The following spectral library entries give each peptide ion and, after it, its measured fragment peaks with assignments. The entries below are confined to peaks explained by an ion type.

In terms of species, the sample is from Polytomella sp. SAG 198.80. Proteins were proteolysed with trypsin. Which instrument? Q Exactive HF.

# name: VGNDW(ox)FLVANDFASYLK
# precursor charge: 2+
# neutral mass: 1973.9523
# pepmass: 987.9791
m/e, norm. int., ion
287.098, 4, internal GND
318.107, 3, internal DW(ox)
377.145, 3, internal NDF
386.165, 8, b4
423.260, 8, y3
432.152, 4, internal NDW(ox)
448.179, 3, internal ANDF
465.177, 3, internal DW(ox)F
489.174, 3, internal GNDW(ox)
510.292, 16, y4
570.226, 7, b5-H2O
571.213, 3, b5-NH3
581.326, 13, y5
588.237, 11, b5
717.295, 8, b6-H2O
728.396, 17, y6
735.313, 4, b6
830.370, 9, b7-H2O
843.412, 12, y7
848.389, 6, b7
947.458, 4, b8
957.464, 31, y8
1028.501, 100, y9
1127.569, 92, y10
1240.657, 70, y11
1387.718, 49, y12
1571.791, 22, y13-H2O
Conf.: 0.90